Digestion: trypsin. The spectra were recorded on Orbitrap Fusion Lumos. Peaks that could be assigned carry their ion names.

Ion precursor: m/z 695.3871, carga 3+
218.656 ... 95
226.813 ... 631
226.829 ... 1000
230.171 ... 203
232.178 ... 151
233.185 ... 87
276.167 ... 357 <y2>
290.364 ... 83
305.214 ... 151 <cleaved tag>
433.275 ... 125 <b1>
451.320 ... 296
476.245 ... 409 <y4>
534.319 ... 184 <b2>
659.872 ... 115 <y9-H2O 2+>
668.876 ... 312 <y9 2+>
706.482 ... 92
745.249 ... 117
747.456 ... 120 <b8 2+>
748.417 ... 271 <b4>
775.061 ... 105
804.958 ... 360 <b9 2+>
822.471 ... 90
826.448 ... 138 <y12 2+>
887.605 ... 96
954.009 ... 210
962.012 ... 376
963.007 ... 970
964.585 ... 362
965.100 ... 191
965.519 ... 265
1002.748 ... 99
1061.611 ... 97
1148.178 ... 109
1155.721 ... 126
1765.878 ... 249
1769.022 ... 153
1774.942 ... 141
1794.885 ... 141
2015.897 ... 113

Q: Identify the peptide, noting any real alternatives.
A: [+304.2071]-QTVDEALK[+304.2071]DAQ[+0.9840]TR - 0.98

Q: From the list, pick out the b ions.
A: b1, b2, b4, b8 and b9.

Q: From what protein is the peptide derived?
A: Maltose/maltodextrin-binding periplasmic protein (malE, P0AEX9, Escherichia coli), residues 381 to 393.

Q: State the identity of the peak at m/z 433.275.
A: The signal at m/z 433.275 corresponds to b1, namely the first residue (Q), charge 1+.

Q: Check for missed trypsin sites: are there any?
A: The peptide has 1, after K8.